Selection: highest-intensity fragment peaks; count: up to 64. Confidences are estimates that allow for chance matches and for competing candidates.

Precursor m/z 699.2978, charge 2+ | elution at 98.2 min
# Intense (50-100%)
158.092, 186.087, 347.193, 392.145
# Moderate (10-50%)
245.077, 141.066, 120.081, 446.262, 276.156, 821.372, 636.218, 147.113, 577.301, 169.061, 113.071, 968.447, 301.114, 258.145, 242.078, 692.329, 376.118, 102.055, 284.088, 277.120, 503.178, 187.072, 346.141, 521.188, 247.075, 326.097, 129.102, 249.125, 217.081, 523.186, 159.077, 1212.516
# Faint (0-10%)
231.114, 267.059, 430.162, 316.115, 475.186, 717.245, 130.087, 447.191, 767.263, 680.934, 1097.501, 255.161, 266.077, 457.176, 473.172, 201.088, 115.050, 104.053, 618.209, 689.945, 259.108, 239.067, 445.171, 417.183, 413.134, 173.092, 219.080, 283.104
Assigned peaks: 102.06 imm. E | 104.05 imm. M | 120.08 imm. F | 129.10 y1-H2O | 130.09 y1-NH3 | 147.11 y1 | 158.09 a2 | 159.08 internal-AD-CO | 169.06 b2-NH3 | 173.09 internal-AE-CO | 186.09 b2 | 187.07 internal-AD | 201.09 internal-AE | 217.08 internal-DE-CO | 219.08 internal-DM-CO | 245.08 internal-DE | 247.08 internal-DM | 249.13 internal-EF-CO | 258.15 y2-H2O | 259.11 internal-EF-H2O | 276.16 y2 | 277.12 internal-EF | 283.10 b3-H2O | 284.09 b3-NH3 | 301.11 b3 | 316.12 internal-ADE | 346.14 internal-DMV | 347.19 y3 | 376.12 internal-EDM | 392.15 internal-DEF | 413.13 b4-NH3 | 417.18 internal-DMVA | 430.16 b4 | 446.26 y4 | 475.19 internal-EDMV | 521.19 internal-DEFE | 523.19 internal-FEDM | 577.30 y5 | 692.33 y6 | 821.37 y7 | 968.45 y8 | 1212.52 y10
Proposed peptide: NADEFEDMVAEK
Match confidence: 0.99
Modified residues: none
Formula: C58H88N14O24S
Mass error: -0.4 ppm
Share of listed intensity explained: 78%
Backbone bonds with an ion: 10 of 11
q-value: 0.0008
From protein: Large ribosomal subunit protein uL16 (RPL10, P27635)
Location: 177-188
Organism: Homo sapiens

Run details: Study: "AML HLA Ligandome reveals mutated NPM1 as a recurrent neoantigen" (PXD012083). The sample material stems from Homo sapiens. Recorded for this sample: material: peripheral blood mononuclear cells; clinical group: acute myeloid leukemia; extract: HLA-bound peptides (immunoprecipitation). The spectra come from peptides that were not subjected to protease digestion. Fragmentation mode: HCD.